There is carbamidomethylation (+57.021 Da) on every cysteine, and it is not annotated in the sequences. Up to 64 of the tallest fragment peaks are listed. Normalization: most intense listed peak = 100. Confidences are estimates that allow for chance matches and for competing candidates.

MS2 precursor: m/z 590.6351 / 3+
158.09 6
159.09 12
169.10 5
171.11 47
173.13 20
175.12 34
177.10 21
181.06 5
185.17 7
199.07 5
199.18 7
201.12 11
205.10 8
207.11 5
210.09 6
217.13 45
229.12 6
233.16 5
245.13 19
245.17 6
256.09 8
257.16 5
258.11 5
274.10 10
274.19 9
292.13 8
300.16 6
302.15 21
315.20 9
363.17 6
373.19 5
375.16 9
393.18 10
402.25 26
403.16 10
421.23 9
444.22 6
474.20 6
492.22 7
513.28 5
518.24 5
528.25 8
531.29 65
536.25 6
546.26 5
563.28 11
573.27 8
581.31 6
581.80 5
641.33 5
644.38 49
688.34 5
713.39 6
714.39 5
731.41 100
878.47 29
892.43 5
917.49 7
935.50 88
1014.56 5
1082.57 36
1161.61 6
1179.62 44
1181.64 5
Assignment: AVESGFPFGFSLEQVR
Reliability: almost certain, 99%
Modifications: none
Calculated mass: 1768.8784 Da
Mass error: +2.8 ppm
Bonds covered: 13 of 15
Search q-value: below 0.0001
Residues whose order the peaks leave open: A1-V2, S4-G5
Ion assignments: 158.09 [y1-NH3+] | 171.11 [b2+] | 173.13 [internal SL-CO] | 175.12 [y1+] | 177.10 [internal GF-CO] | 201.12 [internal SL] | 205.10 [internal GF] | 217.13 [internal FP-CO] | 229.12 [internal VE] | 245.13 [internal FP] | 256.09 [internal ESG-H2O] | 257.16 [y2-NH3+] | 258.11 [internal EQ] | 274.10 [internal ESG] | 274.19 [y2+] | 292.13 [internal SGF] | 300.16 [b3+] | 302.15 [internal GFP] | 402.25 [y3+] | 444.22 [b5+] | 513.28 [y4-H2O+] | 531.29 [y4+] | 536.25 [internal PFGFS] | 573.27 [b6-H2O+] | 581.31 [y10-H2O++] | 581.80 [y10-NH3++] | 644.38 [y5+] | 688.34 [b7+] | 713.39 [y6-H2O+] | 714.39 [y6-NH3+] | 731.41 [y6+] | 878.47 [y7+] | 892.43 [b9+] | 917.49 [y8-H2O+] | 935.50 [y8+] | 1082.57 [y9+] | 1161.61 [y10-H2O+] | 1179.62 [y10+]

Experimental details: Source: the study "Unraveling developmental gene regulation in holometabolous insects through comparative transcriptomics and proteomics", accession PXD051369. Species sampled: Bombyx mori. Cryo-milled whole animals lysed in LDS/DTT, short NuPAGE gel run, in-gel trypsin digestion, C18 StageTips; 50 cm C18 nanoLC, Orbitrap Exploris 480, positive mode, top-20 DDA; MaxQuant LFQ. The sample: material: whole animal; time: pupa, day 3 post-pupation; stage: pupa. Protease for the digest: trypsin. The peptide ions were fragmented by HCD; the mass spectrometer was Orbitrap Exploris 480.